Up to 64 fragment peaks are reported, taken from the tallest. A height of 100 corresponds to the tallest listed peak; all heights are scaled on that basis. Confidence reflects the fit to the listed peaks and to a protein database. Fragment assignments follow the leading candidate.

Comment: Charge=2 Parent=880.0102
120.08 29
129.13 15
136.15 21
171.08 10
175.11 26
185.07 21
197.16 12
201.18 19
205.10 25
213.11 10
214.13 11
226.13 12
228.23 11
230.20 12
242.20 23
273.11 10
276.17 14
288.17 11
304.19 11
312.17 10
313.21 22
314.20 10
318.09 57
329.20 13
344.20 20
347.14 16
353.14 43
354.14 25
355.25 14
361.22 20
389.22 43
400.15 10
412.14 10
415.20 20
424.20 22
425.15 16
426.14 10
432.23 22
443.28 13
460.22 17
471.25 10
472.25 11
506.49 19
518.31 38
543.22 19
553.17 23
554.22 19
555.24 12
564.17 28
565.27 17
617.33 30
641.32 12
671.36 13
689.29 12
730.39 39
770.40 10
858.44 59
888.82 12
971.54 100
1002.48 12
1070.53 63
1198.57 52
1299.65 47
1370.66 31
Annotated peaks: y1 +R at 175.11; y2 +L at 288.17; y4 +ET at 518.31; y5 +V at 617.33; y6 +L at 730.39; y7 +Q at 858.44; y8 +L at 971.54; y9 +V at 1070.53; y10 +Q at 1198.57; y11 +T at 1299.65; y12 +A at 1370.66; b2 +FG at 205.10; b3 +L at 318.09; b5 +AA at 460.22; b7 +TQ at 689.29; b6-H2O at 543.22; b7-H2O at 671.36; b8-H2O at 770.40; a4 at 361.22; a5 at 432.23; y3 or b4 at 389.22; immonium F at 120.08
Top candidate: FGLAATQVLQLVETLR
Confidence: 99%
Mods: none; Calculated monoisotopic mass: 1758.0040 Da; Error: +1.1 ppm; Intensity explained: 54%; Backbone bonds with an ion: 13 of 15; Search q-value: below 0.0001; Neutral mass: 1758.006 Da

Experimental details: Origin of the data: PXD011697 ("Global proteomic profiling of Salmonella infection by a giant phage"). The biological source of the sample is Salmonella phage SPN3US. Recorded for this sample: material: cells; medium: M9CA medium with glucose. Proteolysis was carried out with trypsin. Acquired on Orbitrap Fusion Lumos. Expect fragment mass errors of up to 0.5 m/z.